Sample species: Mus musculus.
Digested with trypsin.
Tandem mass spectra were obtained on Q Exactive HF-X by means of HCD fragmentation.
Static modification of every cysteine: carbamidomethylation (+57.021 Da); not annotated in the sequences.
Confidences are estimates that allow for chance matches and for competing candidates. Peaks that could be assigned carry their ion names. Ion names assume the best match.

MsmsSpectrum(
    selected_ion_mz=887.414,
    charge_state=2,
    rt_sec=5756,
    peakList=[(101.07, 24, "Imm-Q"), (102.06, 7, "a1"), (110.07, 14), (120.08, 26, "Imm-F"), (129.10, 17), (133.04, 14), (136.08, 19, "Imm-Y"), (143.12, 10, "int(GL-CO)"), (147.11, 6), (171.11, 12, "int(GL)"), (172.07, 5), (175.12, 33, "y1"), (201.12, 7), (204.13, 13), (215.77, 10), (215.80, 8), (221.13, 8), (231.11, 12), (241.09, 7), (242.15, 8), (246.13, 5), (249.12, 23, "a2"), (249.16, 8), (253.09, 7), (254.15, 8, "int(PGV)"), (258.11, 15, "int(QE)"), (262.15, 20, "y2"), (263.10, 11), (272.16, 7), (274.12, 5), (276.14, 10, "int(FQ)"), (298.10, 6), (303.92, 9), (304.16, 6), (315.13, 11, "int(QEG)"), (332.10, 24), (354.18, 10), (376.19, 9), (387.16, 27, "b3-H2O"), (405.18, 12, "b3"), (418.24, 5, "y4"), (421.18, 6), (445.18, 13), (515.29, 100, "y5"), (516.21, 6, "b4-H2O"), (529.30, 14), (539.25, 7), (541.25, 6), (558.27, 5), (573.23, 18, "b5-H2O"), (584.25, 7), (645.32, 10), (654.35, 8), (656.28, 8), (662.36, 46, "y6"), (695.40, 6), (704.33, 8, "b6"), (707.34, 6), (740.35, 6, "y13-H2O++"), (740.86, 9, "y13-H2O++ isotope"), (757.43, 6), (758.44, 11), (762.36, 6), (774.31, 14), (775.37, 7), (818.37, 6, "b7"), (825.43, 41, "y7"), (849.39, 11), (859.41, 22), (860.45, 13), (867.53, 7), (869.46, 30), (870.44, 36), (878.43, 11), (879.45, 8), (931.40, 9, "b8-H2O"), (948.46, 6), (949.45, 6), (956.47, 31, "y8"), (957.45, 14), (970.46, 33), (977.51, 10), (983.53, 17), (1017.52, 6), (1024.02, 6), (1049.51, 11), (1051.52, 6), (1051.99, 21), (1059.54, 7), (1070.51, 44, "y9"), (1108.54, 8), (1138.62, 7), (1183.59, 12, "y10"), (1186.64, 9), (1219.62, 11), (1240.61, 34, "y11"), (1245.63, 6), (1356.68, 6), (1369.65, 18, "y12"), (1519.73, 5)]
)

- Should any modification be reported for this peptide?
  No, none to report.

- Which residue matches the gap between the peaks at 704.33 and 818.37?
  The gap equals 114.04 and corresponds to asparagine (N), which has a residue mass of 114.04.

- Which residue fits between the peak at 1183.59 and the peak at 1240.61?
  Gap of 57.02 observed, consistent with residue mass 57.02 for glycine (G).

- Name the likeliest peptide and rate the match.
  EFQEGLNMYFPGVSR 0.99

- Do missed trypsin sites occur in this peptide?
  Zero missed sites.

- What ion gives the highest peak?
  For m/z 515.29, the assignment is y5: the last 5 residues (PGVSR), charge 1+.